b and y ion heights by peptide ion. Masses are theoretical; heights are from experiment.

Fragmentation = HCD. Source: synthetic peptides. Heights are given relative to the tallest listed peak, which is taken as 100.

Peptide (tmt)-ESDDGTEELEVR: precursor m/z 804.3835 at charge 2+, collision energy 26
676.30	100 b4
932.47	94 y8
274.19	91 y2
1334.58	64 b10
561.27	60 b3
1047.50	48 y9
1092.45	37 b8
175.12	33 y1
516.31	31 y4
359.21	24 b1
963.41	24 b7
1433.65	19 b11
645.36	18 y5
1249.55	18 y11
1205.54	11 b9
834.37	7 b6
446.24	6 b2
1162.52	6 y10
733.32	4 b5
774.40	4 y6
403.23	3 y3
875.45	2 y7

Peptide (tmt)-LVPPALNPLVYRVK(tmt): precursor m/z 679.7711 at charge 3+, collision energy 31
798.50	100 y12++
442.32	39 b2
343.25	19 b1
848.03	15 y13++
749.97	8 y11++
934.59	6 b7
376.28	5 y1
552.36	5 y7++
707.47	5 b5
1103.71	5 y7
475.34	3 y2
820.55	3 b6
781.98	2 b12++
831.52	2 b13++
1217.76	2 y8
1498.93	2 y11

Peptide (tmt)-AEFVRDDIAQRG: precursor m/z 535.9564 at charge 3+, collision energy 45
531.77	100 b7++
430.25	85 b2
577.32	59 b3
544.32	55 y5
431.24	50 y4
301.21	24 b1
659.35	21 y6
588.81	19 y10++
774.37	19 y7
676.39	17 b4
588.32	15 b8++
474.26	11 b6++
232.14	10 y2
360.20	10 y3
623.84	7 b9++
416.75	5 b5++
687.86	5 b10++
1062.54	3 b7
465.74	2 y8++
653.33	2 y11++

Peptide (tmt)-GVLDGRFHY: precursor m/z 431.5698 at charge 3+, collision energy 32
614.37	100 b4
414.25	75 b6++
386.26	63 b2
340.17	55 y5++
182.08	44 y1
556.31	36 b8++
794.36	22 y6
499.34	21 b3
287.19	19 b1
487.78	17 b7++
679.33	15 y5
319.14	9 y2
907.44	6 y7

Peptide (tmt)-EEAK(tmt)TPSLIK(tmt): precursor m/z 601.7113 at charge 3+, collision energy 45
376.28	100 y1
786.53	79 y5
488.26	65 b2
601.35	53 b7++
359.21	46 b1
489.36	46 y2
559.29	28 b3
458.78	21 b4++
509.30	20 b5++
602.44	19 y3
887.58	18 y6
916.55	14 b4
689.48	13 y4
657.89	8 b8++
714.43	6 b9++
1017.60	6 b5

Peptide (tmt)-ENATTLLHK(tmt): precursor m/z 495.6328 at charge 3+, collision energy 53
473.26	100 b2
376.28	95 y1
359.21	61 b1
544.29	45 b3
257.17	27 y2++
513.33	27 y2
645.34	26 b4
746.39	8 b5
626.42	3 y3